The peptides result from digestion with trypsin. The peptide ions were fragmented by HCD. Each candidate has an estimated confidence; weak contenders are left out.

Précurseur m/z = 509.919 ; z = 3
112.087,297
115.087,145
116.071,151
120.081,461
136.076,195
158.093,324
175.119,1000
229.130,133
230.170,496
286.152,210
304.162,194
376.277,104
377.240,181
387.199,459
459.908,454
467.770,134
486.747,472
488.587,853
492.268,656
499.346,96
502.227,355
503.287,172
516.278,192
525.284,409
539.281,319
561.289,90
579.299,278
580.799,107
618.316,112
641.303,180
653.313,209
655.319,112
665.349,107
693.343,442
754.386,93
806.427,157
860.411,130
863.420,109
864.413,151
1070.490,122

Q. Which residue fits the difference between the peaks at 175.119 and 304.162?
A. They sit 129.043 apart, and that matches glutamate (E) (residue mass 129.043).

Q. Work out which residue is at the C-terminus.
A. R, that is, arginine.

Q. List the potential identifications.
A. (+229.16)-FDSNLRDM(+15.99)ER (0.99)

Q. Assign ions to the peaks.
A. 175.12 = y1 | 488.59 = precursor-CH4SO+++ | 492.27 = b2 | 230.17 = whole tag | 120.08 = imm. F | 387.20 = y3-CH4SO | 693.34 = b4 | 502.23 = y4-CH4SO | 158.09 = y1-NH3 | 539.28 = b7++ | 112.09 = imm. R-NH3 | 579.30 = b3 | 286.15 = y2-H2O | 304.16 = y2 | 377.24 = b1 | 806.43 = b5 | 665.35 = a4 | 561.29 = b3-H2O

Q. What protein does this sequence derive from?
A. NADH dehydrogenase [ubiquinone] 1 alpha subcomplex assembly factor 4 (NdufAF4, Q9VH39), residues 36 to 45.

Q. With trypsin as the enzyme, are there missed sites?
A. The peptide has 1, after R6.